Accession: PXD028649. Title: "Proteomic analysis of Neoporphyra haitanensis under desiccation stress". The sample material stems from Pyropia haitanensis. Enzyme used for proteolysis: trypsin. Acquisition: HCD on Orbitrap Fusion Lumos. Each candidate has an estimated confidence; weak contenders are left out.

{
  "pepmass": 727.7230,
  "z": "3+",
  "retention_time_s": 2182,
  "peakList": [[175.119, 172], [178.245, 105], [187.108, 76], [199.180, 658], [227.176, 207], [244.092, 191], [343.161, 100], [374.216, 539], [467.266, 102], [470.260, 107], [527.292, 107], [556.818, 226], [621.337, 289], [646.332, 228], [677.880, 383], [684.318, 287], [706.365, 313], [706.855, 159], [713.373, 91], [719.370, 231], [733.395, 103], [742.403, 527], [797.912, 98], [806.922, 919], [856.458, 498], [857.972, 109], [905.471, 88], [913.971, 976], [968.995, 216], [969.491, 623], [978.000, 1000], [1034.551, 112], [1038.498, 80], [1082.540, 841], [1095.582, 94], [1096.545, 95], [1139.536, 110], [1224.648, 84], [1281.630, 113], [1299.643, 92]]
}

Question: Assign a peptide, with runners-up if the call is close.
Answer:
1) IIQDVEELETSAAVRPGTPR 0.99

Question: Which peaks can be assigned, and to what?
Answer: 978.000 y18²⁺, 913.971 y17²⁺, 806.922 y15²⁺, 199.180 a2, 969.491 y18-NH3²⁺, 742.403 y14²⁺, 856.458 y16²⁺, 677.880 y13²⁺, 621.337 y12²⁺, 556.818 y11²⁺, 968.995 y18-H2O²⁺, 227.176 b2, 244.092 QD internal, 175.119 y1, 1034.551 y19²⁺, 470.260 b4, 527.292 y5, 733.395 y14-H2O²⁺, 343.161 QDV internal, 797.912 y15-H2O²⁺, 1095.582 y11-NH3, 905.471 y17-NH3²⁺, 1224.648 y12-NH3

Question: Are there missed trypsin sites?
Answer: Zero missed sites.

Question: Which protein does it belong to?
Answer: Uncharacterized protein (I4F81_002466, A0ACC3BQH7, Pyropia yezoensis), residues 120 to 139.